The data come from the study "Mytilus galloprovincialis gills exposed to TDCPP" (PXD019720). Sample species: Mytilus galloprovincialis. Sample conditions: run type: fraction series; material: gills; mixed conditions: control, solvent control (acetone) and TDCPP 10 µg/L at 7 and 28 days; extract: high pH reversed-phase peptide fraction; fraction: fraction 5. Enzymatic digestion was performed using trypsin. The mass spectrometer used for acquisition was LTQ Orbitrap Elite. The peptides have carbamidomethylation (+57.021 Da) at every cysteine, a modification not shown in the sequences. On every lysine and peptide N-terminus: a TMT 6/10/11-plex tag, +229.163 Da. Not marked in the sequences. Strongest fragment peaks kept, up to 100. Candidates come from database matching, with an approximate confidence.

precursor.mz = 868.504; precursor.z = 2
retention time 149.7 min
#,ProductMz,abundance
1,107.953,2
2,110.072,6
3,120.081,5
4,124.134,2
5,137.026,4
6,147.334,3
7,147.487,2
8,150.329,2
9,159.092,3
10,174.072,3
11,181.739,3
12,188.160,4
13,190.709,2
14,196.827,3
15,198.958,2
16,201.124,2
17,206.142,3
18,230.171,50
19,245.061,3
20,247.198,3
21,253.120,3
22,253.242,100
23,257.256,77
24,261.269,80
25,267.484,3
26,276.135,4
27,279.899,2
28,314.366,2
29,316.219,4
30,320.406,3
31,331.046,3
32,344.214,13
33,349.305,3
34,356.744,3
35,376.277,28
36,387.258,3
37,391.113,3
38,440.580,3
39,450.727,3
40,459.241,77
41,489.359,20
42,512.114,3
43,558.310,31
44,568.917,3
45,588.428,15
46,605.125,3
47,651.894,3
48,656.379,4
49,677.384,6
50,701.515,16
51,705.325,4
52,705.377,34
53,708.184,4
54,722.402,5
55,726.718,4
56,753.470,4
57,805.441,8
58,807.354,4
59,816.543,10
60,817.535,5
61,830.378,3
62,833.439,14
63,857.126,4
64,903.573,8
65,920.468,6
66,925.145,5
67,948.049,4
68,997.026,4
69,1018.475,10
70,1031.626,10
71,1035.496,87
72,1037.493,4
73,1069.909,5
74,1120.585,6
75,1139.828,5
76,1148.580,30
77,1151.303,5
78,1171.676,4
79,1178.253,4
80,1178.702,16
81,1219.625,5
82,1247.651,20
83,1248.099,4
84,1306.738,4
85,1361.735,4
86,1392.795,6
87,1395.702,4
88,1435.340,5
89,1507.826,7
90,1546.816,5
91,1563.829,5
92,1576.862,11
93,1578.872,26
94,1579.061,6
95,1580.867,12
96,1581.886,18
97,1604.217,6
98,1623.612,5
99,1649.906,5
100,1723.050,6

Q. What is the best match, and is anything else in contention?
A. NDVFQSDIVLK
Confidence in the match: near certain, 99%

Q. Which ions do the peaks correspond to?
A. 120.08 -> imm(F); 230.17 -> intact tag; 276.14 -> int. FQ; 316.22 -> a1; 344.21 -> b1; 376.28 -> y1; 459.24 -> b2; 489.36 -> y2; 558.31 -> b3; 588.43 -> y3; 677.38 -> a4; 701.52 -> y4; 705.38 -> b4; 805.44 -> a5; 816.54 -> y5; 833.44 -> b5; 903.57 -> y6; 920.47 -> b6; 1018.48 -> b7-NH3; 1031.63 -> y7; 1035.50 -> b7; 1120.59 -> a8; 1148.58 -> b8; 1178.70 -> y8; 1247.65 -> b9; 1392.80 -> y10